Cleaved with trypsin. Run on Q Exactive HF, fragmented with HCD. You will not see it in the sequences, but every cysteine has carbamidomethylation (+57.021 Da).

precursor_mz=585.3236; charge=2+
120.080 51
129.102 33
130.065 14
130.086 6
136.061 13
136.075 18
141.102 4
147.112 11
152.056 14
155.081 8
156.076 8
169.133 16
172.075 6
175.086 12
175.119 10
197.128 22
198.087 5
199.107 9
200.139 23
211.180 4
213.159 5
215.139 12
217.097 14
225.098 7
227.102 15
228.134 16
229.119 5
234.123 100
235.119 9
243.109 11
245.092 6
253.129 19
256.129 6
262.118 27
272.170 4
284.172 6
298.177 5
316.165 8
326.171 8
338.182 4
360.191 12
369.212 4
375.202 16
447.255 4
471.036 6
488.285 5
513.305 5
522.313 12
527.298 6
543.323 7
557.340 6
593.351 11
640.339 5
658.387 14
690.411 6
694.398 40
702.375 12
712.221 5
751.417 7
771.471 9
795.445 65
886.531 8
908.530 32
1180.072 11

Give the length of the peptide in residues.
The peptide has 10 residues.

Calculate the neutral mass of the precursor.
In daltons, 1168.633, from (m/z − 1.00728) × 2.

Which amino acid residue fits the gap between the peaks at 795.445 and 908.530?
A residue mass of 113.084, that of leucine or isoleucine (L/I), matches the observed gap of 113.085.

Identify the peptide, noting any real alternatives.
NFLTTAIRPH
P(correct): 99%
Other candidates: none

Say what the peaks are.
[(156.076, "y1"), (253.129, "y2"), (522.313, "y4"), (593.351, "y5"), (694.398, "y6"), (795.445, "y7"), (908.530, "y8"), (262.118, "b2"), (375.202, "b3"), (235.119, "y2-18"), (245.092, "b2-17"), (234.123, "a2"), (197.128, "int. LT-18"), (215.139, "int. LT"), (120.080, "immonium F")]

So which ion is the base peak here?
The signal at m/z 234.123 is annotated a2: the first 2 residues (NF), charge 1+, minus CO.

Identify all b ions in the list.
b2 and b3.